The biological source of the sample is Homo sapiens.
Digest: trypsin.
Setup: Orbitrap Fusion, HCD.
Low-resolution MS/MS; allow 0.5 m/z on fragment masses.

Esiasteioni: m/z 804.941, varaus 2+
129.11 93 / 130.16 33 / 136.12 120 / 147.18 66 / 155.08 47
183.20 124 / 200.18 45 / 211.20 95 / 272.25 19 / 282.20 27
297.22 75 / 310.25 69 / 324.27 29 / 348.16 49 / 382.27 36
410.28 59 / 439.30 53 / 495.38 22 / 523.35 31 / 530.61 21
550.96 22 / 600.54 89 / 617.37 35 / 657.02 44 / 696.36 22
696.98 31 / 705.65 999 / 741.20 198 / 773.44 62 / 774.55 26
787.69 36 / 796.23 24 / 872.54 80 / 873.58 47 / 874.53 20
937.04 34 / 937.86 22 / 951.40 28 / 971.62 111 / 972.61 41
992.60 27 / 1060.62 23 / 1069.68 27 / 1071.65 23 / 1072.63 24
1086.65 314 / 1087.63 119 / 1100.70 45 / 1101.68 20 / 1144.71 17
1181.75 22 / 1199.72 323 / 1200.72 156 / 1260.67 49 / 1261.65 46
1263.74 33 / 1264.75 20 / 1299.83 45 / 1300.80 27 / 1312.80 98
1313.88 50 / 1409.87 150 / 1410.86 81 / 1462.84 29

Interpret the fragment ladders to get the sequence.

Since the precursor at m/z 804.941 has charge 2+, its neutral mass is 1607.867 Da.

y ladder (C-terminus first), start = water + proton (19.018):
y1 147.18: +128.16 = K/Q
y2 310.25: +163.07 = Y
y 617.37: +307.12 = a gap, not read here
y 773.44: +156.07 = R
y 872.54: +99.10 = V
y 971.62: +99.08 = V
y 1086.65: +115.03 = D
y 1199.72: +113.07 = L/I
y 1312.80: +113.08 = L/I
y 1409.87: +97.07 = P
Subtracting the last y ion from MH+: 199.00 = a gap consistent with A + K/Q

b series, reading in from the N-terminus, initial value a proton (1.007):
b 129.11: +128.10 = a gap consistent with K/Q, or A + G
b 200.18: +71.07 = A
b 297.22: +97.04 = P
b 410.28: +113.06 = L/I
b 523.35: +113.07 = L/I
b 992.60: +469.25 = a gap, not read here
b 1299.83: +307.23 = a gap, not read here
From: last b ion; to: whole peptide (MH+ - H2O); difference: 291.03 = a gap consistent with K/Q + Y

That gives [128.10]APLLDVVR[307.23]Y(K/Q); these steps do not settle the rest. Mass does not tell L from I, so L stands for either.

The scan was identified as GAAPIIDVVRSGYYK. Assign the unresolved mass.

128.10 Da is GA, whose residues add up to 128.059.
307.23 Da is SGY, whose residues add up to 307.117.
Peptide mass: 1607.867 Da (calculated).

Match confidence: very strong
Peak assignments: 129.11 is b2, 136.12 is imm Y, 147.18 is y1, 183.20 is b3-NH3, 200.18 is b3, 297.22 is b4, 310.25 is y2, 382.27 is a5, 410.28 is b5, 495.38 is a6, 523.35 is b6, 600.54 is y10 2+, 617.37 is y5, 657.02 is y11 2+, 705.65 is y12 2+, 741.20 is y13 2+, 773.44 is y6, 774.55 is y6 isotope, 872.54 is y7, 873.58 is y7 isotope, 971.62 is y8, 972.61 is y8 isotope, 992.60 is b10, 1069.68 is y9-NH3, 1086.65 is y9, 1087.63 is y9 isotope, 1181.75 is y10-H2O, 1199.72 is y10, 1200.72 is y10 isotope, 1299.83 is b13, 1300.80 is b13 isotope, 1312.80 is y11, 1313.88 is y11 isotope, 1409.87 is y12, 1410.86 is y12 isotope